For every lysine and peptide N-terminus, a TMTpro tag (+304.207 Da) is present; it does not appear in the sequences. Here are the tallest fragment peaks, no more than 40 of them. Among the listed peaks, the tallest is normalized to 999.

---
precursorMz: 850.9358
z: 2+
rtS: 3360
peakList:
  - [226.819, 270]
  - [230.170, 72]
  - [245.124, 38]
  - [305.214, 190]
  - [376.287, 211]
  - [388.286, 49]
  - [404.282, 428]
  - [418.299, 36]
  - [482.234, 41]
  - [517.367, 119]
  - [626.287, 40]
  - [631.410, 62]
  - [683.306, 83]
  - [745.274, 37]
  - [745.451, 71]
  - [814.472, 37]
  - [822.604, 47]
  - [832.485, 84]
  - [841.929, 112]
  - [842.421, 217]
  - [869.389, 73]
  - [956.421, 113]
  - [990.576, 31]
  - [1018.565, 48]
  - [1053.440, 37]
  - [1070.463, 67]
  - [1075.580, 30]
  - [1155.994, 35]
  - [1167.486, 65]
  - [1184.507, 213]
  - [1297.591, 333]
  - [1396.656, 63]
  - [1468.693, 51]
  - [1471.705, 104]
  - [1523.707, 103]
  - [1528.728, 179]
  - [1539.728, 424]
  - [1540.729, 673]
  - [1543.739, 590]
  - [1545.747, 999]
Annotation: [(482.234, "y4"), (626.287, "y6"), (683.306, "y7"), (869.389, "y8"), (956.421, "y9"), (1070.463, "y10"), (1184.507, "y11"), (1297.591, "y12"), (404.282, "b1"), (517.367, "b2"), (631.410, "b3"), (745.451, "b4"), (832.485, "b5"), (1018.565, "b6"), (1075.580, "b7"), (245.124, "y2-NH3"), (1053.440, "y10-NH3"), (1167.486, "y11-NH3"), (814.472, "b5-H2O"), (376.287, "a1"), (841.929, "parent-H2O++"), (842.421, "parent-NH3++"), (305.214, "whole tag")]
Proposed peptides:
* VINNSWGGSGYSR, 99%
PTMs: only the fixed ones
Formula: C68[13C]7H114N20[15N]2O23
Mass error: -1.9 ppm
Matched intensity: 42%
Bonds covered: 8 of 12

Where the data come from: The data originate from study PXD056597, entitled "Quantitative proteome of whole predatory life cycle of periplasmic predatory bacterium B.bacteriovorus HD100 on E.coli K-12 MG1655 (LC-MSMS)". Organism of origin: Bdellovibrio bacteriovorus HD100. Sample details: strain: HD100 and K-12 MG1655; material: cell pellet; genotype: wild type; medium: Ca/HEPES buffer. The protease here was trypsin. The mass spectrometer used for acquisition was Orbitrap Fusion Lumos.